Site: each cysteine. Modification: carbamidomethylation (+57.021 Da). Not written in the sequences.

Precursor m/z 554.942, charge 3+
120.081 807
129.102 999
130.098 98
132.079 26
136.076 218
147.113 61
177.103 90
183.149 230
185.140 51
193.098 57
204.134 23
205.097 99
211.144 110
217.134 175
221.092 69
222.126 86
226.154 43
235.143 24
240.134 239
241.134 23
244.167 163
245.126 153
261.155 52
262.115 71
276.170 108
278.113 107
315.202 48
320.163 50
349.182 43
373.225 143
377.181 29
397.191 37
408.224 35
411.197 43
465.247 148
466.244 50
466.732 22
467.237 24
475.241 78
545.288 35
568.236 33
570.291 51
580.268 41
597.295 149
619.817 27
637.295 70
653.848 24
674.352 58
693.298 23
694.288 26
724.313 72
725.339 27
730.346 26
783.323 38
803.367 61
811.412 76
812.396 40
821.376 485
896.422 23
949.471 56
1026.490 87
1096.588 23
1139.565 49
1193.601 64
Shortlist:
* FGGYVLSQHETEAPK | 99%
Mods: none; Theoretical neutral mass: 1661.8049 Da; Intensity explained: 47%; Backbone bonds with an ion: 9 of 14; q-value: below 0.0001; Source protein: Phosphoglucosamine mutase (glmM, Q04JI8); Protein's organism: Streptococcus pneumoniae; Precursor neutral mass: 1661.804 Da
Marked peaks: {"129.102": "y1-H2O", "120.081": "immonium F", "136.076": "immonium Y", "244.167": "y2", "278.113": "internal GGY", "205.097": "b2", "177.103": "a2", "1026.490": "y9", "262.115": "b3", "147.113": "y1", "570.291": "y10++", "320.163": "internal GYV", "466.244": "internal LSQH", "1139.565": "y10", "315.202": "y3", "226.154": "y2-H2O", "397.191": "y7-H2O++", "545.288": "y5", "377.181": "internal GGYV", "619.817": "y11++"}

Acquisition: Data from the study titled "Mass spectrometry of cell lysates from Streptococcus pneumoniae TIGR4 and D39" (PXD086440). Species listed for the study: Streptococcus pneumoniae TIGR4 and Streptococcus pneumoniae D39. Enzymatic digestion was performed using trypsin. Instrument | Q Exactive HF.